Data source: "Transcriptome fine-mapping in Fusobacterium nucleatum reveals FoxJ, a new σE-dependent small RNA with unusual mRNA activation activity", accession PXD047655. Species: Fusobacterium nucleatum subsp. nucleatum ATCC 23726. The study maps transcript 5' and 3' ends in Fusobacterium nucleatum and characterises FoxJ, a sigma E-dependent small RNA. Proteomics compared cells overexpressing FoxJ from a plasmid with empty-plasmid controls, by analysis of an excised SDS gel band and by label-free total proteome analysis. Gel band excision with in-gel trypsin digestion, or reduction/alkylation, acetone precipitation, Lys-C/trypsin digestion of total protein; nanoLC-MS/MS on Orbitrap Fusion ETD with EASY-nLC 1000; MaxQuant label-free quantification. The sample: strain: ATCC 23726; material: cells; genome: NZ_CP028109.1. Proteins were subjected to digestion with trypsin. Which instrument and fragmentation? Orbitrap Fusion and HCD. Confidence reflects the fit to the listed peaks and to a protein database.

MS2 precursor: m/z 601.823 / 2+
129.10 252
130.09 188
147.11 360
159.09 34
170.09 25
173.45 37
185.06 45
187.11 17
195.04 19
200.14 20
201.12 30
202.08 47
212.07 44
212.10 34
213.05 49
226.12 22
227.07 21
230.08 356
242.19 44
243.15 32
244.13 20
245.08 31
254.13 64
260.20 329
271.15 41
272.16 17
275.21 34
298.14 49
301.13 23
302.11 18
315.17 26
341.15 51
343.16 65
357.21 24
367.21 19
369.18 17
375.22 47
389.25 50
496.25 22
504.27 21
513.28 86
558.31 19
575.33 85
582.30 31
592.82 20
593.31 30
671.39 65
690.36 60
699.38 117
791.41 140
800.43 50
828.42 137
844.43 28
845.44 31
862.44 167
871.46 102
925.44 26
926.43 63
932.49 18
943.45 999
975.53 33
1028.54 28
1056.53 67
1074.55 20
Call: NRLESVEDLK (very strong)
Matched intensity: 65% | Backbone bonds with an ion: 6 of 9 | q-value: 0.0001 | Organism: Fusobacterium nucleatum | Order not shown by the fragments: N1-R2, L3-E4, S5-V6
Fragment matches: b8 943.45 | y1 147.11 | y2 260.20 | y1-H2O 129.10 | y1-NH3 130.09 | b7 828.42 | b6 699.38 | b4 513.28 | b9 1056.53 | a6 671.39 | b2-NH3 254.13 | b8-NH3 926.43 | y6 690.36 | a7 800.43 | y3 375.22 | y2-H2O 242.19 | b2 271.15 | internal ED 245.08 | b5-H2O 582.30 | precursor-NH3(2+) 593.31 | a9 1028.54 | b8-H2O 925.44 | y3-H2O 357.21 | b4-NH3 496.25 | internal ED-H2O 227.07 | y4 504.27 | precursor-H2O(2+) 592.82 | b3-NH3 367.21 | y8 932.49 | internal SV 187.11
Further peaks fit a co-eluting peptide: DNLATDWNKK/2 at m/z 602.80, with b2 230.08 | y2 275.21 | b3 343.16 | y3 389.25 | y4 575.33 | y6 791.41 | y7 862.44 | y8 975.53